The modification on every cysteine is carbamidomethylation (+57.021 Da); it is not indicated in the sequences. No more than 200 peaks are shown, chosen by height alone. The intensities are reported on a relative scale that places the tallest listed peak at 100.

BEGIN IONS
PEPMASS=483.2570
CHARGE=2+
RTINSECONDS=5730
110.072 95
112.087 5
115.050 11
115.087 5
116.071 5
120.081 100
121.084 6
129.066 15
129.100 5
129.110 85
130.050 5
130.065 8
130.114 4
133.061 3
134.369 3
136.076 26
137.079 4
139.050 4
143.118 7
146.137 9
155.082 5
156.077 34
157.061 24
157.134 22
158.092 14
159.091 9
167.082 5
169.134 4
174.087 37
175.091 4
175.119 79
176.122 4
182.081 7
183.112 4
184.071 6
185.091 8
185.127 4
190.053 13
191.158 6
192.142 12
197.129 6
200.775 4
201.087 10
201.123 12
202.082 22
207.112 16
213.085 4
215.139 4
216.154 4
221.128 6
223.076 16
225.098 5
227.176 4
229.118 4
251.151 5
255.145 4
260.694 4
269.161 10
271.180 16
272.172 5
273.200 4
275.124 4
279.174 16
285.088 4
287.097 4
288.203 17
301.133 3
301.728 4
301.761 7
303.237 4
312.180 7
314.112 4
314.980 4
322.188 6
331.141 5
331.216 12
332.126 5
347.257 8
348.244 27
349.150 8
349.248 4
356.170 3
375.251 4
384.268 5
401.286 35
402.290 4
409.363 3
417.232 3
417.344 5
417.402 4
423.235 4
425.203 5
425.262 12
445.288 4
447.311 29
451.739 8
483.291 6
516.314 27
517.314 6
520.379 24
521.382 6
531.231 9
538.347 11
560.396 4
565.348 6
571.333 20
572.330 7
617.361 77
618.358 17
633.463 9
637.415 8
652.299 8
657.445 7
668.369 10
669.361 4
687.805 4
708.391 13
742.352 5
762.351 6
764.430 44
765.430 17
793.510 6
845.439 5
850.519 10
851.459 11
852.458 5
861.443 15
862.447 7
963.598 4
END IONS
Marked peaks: 175.119 y1 +R, 288.203 y2 +L, 401.286 y3 +I, 516.314 y4 +D, 617.361 y5 +T, 764.430 y6 +F, 851.459 y7 +S, 202.082 b2 +NS, 349.150 b3 +F, 158.092 y1-17, 417.232 y7-18^2, 184.071 b2-18, 331.141 b3-18, 332.126 b3-17, 174.087 a2, 112.087 imm. R-17, 120.081 imm. F, 121.084 imm. F M+1, 175.091 a2 M+1, 176.122 y1 M+1, 402.290 y3 M+1, 517.314 y4 M+1, 765.430 y6 M+1, 852.458 y7 M+1
ID: NSFTDILR
Match probability: 99%
Other contenders: none in contention
Molecular formula: C42H68N12O14 | Mass error: +1.7 ppm | Bonds covered: 7 of 7 | Protein's organism: Homo sapiens | Neutral mass: 964.499 Da | Residues the ladder does not order: none
Probable co-eluting peptide: NSPDWGGVVILHR, 3+, precursor 483.93. Ions: 312.180 y2, 425.262 y3, 538.347 y4, 637.415 y5, 850.519 y8

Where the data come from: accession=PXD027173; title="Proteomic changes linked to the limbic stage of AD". Sample species: Homo sapiens. Postmortem brain regions affected in the limbic stage of Alzheimer's disease (Braak III-IV) were compared with control brains by global proteomics, acetylation stoichiometry and phosphoproteomics. The regions are total hippocampus, CA1, entorhinal cortex and perirhinal cortex. Only 7 runs are deposited here, all from Alzheimer's disease tissue, mostly phosphoproteome runs. Sample details: material: brain tissue, entorhinal cortex; clinical group: Alzheimer's disease (Braak stage III-IV); extract: NAS-d3 chemical acetylation, unenriched peptides (global proteome and acetylome). Digest: trypsin. Acquisition details: instrument Q Exactive HF, fragmentation HCD.